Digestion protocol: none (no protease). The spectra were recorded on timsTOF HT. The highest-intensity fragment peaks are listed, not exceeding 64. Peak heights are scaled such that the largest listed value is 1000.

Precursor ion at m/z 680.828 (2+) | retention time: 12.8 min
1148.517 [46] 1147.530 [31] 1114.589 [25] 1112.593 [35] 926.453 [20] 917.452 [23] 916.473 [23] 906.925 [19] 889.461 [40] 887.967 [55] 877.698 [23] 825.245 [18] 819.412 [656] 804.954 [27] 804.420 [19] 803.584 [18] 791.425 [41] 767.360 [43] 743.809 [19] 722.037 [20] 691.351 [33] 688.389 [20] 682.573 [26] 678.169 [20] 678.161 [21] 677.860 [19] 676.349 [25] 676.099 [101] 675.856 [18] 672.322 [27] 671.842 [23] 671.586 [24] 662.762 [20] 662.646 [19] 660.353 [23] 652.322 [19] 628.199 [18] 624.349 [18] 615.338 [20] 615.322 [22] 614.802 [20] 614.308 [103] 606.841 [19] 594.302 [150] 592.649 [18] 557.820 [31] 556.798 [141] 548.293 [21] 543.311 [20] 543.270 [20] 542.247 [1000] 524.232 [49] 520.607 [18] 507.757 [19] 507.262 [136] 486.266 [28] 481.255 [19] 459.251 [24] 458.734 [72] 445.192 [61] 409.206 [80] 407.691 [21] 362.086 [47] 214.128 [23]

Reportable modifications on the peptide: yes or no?
The answer is no.

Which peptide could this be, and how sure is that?
GRPGPEPQPPVDD (99%)

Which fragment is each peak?
b2 at 214.128 | internal PPVD at 409.206 | y4 at 445.192 | b9++ at 458.734 | b10++ at 507.262 | y5-H2O at 524.232 | y5 at 542.247 | b11-NH3++ at 548.293 | b11++ at 556.798 | b6 at 594.302 | b12++ at 614.308 | y12++ at 652.322 | precursor-NH3++ at 672.322 | b7 at 691.351 | y7 at 767.360 | b8 at 819.412 | b9 at 916.473 | b11 at 1112.593 | y11 at 1147.530

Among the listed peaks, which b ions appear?
b2, b6, b7, b8, b9, b10, b11 and b12.